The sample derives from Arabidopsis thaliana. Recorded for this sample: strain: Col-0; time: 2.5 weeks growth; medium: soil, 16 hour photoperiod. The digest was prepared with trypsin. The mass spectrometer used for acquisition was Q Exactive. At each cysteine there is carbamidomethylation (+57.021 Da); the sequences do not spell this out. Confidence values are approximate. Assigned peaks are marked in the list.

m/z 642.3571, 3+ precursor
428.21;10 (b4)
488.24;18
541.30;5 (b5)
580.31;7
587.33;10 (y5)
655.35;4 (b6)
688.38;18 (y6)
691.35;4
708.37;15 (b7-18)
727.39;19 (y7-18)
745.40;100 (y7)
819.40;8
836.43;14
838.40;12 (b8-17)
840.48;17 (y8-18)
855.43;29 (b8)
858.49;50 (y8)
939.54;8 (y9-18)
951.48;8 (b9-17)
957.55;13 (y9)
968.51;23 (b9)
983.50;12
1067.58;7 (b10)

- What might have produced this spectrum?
  LADQLNAEIVLGTVQNAR
How sure: secure

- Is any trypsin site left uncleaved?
  No missed sites.

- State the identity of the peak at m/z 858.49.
  The peak at m/z 858.49 is assigned to y8, which represents the last 8 residues (LGTVQNAR), charge 1+.

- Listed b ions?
  b4, b5, b6, b8, b9 and b10.

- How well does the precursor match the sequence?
  The m/z should be 642.3532 in theory, so the error is +6.1 ppm.